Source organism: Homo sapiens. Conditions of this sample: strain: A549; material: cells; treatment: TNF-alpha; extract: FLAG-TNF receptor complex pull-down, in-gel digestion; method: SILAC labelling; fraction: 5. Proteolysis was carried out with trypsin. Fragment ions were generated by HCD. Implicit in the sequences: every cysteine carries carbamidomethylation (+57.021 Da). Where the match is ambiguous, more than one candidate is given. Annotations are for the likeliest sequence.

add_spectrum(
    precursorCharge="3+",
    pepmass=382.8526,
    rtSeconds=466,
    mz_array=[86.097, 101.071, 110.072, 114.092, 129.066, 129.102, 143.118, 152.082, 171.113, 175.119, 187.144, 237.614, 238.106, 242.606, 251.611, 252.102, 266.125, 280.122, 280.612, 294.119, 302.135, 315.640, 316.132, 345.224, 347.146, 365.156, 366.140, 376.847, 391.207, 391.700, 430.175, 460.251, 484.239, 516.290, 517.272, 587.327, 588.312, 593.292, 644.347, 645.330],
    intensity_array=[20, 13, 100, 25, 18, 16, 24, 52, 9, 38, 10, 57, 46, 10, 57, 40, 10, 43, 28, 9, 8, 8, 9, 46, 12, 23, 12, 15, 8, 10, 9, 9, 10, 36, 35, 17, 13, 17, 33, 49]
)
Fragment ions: y1 +R (175.119), y3 +GL (345.224), y5 +GN (516.290), y6 +A (587.327), y7 +G (644.347), y8^2 +H (391.207), internal-AHG (266.125), L/I immonium (86.097), H immonium (110.072)
Top candidate: (carb)-HNAHGAGNGLR
Match probability: 0.90
Close rivals: -
Monoisotopic mass: 1145.5439 Da
Error: -6.9 ppm
Explained intensity: 31%
Bond coverage: 6 of 10
Protein: Protein phosphatase 1B (PPM1B, O75688)
Organism: Homo sapiens